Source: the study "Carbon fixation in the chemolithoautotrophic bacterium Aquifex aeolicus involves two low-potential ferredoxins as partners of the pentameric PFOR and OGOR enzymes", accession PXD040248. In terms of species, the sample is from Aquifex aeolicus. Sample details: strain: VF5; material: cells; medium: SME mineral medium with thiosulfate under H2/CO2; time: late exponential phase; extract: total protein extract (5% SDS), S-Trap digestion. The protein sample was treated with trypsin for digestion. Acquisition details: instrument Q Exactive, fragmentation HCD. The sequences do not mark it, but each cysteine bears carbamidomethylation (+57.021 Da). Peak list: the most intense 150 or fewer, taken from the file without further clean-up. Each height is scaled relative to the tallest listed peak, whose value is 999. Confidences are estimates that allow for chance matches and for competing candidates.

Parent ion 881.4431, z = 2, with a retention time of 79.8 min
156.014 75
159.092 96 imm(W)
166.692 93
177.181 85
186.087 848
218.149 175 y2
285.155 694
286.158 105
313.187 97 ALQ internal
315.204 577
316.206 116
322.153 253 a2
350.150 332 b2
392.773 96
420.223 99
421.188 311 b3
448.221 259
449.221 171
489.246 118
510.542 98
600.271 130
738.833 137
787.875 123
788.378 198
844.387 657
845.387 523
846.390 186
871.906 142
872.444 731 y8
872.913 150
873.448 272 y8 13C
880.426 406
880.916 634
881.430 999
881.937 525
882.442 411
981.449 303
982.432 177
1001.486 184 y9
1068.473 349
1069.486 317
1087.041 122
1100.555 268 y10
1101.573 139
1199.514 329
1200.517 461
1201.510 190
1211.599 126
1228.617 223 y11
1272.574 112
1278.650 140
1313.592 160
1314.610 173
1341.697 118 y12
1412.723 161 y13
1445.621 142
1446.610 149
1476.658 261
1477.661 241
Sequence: WYALQVEPGKENEAK (prob. 99%)
Mods: none
Molecular formula: C80H120N20O25
Explained intensity: 20%
Bonds covered: 7 of 14
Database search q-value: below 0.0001
Protein: Transcription termination/antitermination protein NusG (nusG, O67757)
Location: 13-27
Organism: Aquifex aeolicus
Measured neutral mass: 1760.872 Da
Residues whose order the peaks leave open: W1-Y2, P8-E13, A14-K15